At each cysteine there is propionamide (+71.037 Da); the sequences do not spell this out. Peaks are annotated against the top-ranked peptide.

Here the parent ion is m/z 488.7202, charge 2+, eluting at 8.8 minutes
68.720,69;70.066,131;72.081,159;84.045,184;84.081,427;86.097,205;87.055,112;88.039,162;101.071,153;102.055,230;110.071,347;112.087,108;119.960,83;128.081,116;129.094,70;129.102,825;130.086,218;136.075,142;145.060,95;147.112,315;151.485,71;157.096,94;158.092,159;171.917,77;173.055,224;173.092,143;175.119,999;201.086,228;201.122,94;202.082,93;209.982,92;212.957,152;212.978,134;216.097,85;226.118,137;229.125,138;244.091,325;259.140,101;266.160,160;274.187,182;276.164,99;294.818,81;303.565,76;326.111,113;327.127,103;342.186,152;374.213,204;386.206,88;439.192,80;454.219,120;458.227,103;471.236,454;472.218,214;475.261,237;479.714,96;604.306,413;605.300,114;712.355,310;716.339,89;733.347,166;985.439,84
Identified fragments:
175.12 y_1 +R
374.21 y_3 +AQ
475.26 y_4 +T
604.31 y_5 +E
733.35 y_6 +E
173.06 b_2 +GD
244.09 b_3 +A
158.09 y_1-NH3
458.23 y_4-NH3
229.13 y_4-H2O²⁺
145.06 a_2
216.10 a_3
479.71 parent-H2O²⁺
84.05 immonium E-H2O
88.04 immonium D
101.07 immonium Q
102.06 immonium E
112.09 immonium R-NH3
Putative peptide: GDAEETAQR 0.99
Formula: C37H61N13O18
Calculated monoisotopic mass: 975.4258 Da
Precursor mass error: +0.1 ppm
Backbone bonds with an ion: 6 of 8
From protein: Protein 4.1 (EPB41L2, A0A3Q1LWK1)
Organism: Bos taurus
Order taken from the database: G1-D2, A7-Q8

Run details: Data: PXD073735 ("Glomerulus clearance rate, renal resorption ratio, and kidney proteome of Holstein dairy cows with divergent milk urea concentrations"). The biological source of the sample is Bos taurus. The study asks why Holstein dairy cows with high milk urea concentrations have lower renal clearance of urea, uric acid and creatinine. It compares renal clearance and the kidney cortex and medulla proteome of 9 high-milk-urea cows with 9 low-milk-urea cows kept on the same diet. Recorded for this sample: strain: German Holstein; material: kidney cortex and medulla; medium: total mixed ration, 15% crude protein. The peptides result from digestion with trypsin. These spectra were measured on Q Exactive HF.